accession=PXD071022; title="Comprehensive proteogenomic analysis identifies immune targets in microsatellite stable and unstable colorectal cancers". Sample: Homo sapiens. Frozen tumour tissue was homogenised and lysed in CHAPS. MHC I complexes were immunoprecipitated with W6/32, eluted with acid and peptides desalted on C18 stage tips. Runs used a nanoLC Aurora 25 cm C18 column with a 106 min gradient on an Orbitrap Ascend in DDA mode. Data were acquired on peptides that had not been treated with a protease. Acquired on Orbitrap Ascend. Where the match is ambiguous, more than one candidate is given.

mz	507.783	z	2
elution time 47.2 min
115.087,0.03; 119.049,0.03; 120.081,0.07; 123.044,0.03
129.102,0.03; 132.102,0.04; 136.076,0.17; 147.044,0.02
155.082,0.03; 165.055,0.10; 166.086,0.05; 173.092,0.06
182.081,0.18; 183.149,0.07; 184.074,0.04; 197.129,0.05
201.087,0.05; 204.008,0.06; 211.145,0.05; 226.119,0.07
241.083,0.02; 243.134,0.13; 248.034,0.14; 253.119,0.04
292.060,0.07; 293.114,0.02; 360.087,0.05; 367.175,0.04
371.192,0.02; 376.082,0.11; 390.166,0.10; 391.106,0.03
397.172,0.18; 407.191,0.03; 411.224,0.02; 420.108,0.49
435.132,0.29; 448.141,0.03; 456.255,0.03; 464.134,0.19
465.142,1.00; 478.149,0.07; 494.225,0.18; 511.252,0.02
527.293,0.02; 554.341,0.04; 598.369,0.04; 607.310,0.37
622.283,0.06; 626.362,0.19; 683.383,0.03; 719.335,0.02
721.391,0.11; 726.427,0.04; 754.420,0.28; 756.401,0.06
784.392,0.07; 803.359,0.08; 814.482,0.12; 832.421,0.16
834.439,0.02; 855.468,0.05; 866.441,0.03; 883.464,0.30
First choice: AEVRAVQEI (prob. 0.99)
Mods: none
Matched intensity: 21%
From protein: N-lysine methyltransferase SMYD2 (SMYD2, Q9NRG4)
Position in protein: 222-230
Protein's organism: Homo sapiens
Neutral mass: 1013.551 Da
Fragment assignments:
* 132.102 = y1
* 173.092 = a2
* 201.087 = b2
* 243.134 = y2-18
* 371.192 = y3-18
* 456.255 = b4
* 527.293 = b5
* 598.369 = a6
* 626.362 = b6
* 726.427 = a7
* 754.420 = b7
* 814.482 = y7
* 855.468 = a8
* 866.441 = b8-17
* 883.464 = b8
Likely also present: LPPPSDPQY (2+), giving y1 182.081, b2 211.145, y3 407.191, b6 607.310, y7 803.359, b8 832.421